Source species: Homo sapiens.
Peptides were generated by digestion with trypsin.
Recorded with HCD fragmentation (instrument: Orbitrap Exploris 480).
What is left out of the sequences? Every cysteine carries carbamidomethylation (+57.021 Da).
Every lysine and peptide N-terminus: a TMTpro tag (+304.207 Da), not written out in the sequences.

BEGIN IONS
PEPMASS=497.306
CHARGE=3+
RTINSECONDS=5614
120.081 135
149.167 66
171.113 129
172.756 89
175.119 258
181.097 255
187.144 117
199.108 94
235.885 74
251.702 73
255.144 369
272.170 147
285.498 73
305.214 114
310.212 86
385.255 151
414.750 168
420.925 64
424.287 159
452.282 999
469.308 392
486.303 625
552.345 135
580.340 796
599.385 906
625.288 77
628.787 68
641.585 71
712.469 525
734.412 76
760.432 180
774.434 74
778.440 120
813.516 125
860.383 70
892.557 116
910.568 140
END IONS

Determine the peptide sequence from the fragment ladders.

The precursor at m/z 497.306 with charge 3+ has a neutral mass of 1488.896 Da.

y ions read from the C-terminal end; the starting point is water plus a proton (19.018):
y1 175.119: +156.101 = R
y2 272.170: +97.051 = P
y3 385.255: +113.085 = L/I
y4 486.303: +101.048 = T
y5 599.385: +113.082 = L/I
y6 712.469: +113.084 = L/I
y7 813.516: +101.047 = T
y8 910.568: +97.052 = P
Delta mass, final y ion to intact peptide (MH+): 579.34 = a gap that could be F + Q, after taking off the terminal +304.21

Start at 1.007 (a proton) and follow the b series from the N-terminus:
b1 452.282: +451.275 = F with the terminal +304.21
b2 580.340: +128.058 = Q
b4 778.440: +198.100 = a gap that could be P + T

The sequence assigned to this spectrum is FQPTLLTLPR, and its computed mass is 1488.899 Da. The steps do not tell L from I, so the letters chosen there are not shown by the ladders.

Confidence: 0.99
Annotated peaks: 175.12 y1 +R | 272.17 y2 +P | 385.26 y3 +L | 486.30 y4 +T | 599.39 y5 +L | 712.47 y6 +L | 813.52 y7 +T | 910.57 y8 +P | 452.28 b1 +F | 580.34 b2 +Q | 778.44 b4 +PT | 255.14 y2-NH3 | 892.56 y8-H2O | 760.43 b4-H2O | 424.29 a1 | 552.35 a2 | 171.11 internal PT-CO | 181.10 internal PT-H2O | 199.11 internal PT | 120.08 imm F | 305.21 whole tag